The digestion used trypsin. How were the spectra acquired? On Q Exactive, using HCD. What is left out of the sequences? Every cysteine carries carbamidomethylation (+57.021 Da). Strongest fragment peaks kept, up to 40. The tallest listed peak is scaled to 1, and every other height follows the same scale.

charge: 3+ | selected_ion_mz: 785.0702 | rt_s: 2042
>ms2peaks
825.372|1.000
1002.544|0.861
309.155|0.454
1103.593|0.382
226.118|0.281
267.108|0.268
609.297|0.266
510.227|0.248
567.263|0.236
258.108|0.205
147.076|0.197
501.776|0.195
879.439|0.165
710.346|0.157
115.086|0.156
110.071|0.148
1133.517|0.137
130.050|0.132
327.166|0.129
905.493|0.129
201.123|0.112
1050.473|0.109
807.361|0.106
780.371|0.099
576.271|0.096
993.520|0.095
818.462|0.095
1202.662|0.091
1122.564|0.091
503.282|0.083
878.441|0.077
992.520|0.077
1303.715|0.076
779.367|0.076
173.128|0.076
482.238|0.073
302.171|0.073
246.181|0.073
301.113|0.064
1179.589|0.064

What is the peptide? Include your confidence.
#1 HESGVVTDPQTVTPSTTLQEVK | 99%

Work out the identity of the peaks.
246.181 -> y2, 503.282 -> y4, 818.462 -> y7, 905.493 -> y8, 1002.544 -> y9, 501.776 -> y9(2+), 1103.593 -> y10, 1202.662 -> y11, 1303.715 -> y12, 267.108 -> b2, 510.227 -> b5, 609.297 -> b6, 710.346 -> b7, 825.372 -> b8, 576.271 -> b11(2+), 807.361 -> b8-18, 1133.517 -> b11-18, 567.263 -> b11-18(2+), 482.238 -> a5, 173.128 -> internal-VT-28, 201.123 -> internal-VT, 226.118 -> internal-PQ, 258.108 -> internal-QE, 302.171 -> internal-TVT, 309.155 -> internal-PQT-18, 327.166 -> internal-PQT, 110.071 -> imm H

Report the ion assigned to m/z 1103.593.
At m/z 1103.593 the ion is y10, which denotes the last 10 residues (TPSTTLQEVK), charge 1+.

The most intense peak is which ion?
The ion b8 gives the peak at m/z 825.372; it corresponds to the first 8 residues (HESGVVTD), charge 1+.

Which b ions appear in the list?
b2, b5, b6, b7, b8 and b11.

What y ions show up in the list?
y2, y4, y7, y8, y9, y10, y11 and y12.